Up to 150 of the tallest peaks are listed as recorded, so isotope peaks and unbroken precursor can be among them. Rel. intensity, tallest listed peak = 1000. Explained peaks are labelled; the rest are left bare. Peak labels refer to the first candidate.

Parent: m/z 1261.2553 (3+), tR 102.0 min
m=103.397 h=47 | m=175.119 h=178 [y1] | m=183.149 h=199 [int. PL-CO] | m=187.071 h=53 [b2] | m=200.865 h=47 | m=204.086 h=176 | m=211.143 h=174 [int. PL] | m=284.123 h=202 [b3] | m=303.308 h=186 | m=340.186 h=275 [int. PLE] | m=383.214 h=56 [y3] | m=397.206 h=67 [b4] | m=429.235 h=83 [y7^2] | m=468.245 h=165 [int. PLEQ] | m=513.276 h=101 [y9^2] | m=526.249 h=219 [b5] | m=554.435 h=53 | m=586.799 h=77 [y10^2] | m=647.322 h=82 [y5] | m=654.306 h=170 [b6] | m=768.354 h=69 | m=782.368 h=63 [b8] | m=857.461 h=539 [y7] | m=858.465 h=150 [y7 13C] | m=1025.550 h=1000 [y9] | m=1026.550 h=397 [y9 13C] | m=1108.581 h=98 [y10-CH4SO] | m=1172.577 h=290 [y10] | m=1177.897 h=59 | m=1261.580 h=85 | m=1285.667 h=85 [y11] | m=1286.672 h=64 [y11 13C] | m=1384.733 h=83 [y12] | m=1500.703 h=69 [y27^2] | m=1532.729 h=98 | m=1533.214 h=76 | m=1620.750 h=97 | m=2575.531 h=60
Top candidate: ADPLEQGAGDQGLM(+15.99)FGYATNETDVLM(+15.99)PAPITYAHR (0.90)
Mass error: +1.1 ppm; Bonds covered: 14 of 34; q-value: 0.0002

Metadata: Digested with trypsin. Spectra from Q Exactive HF.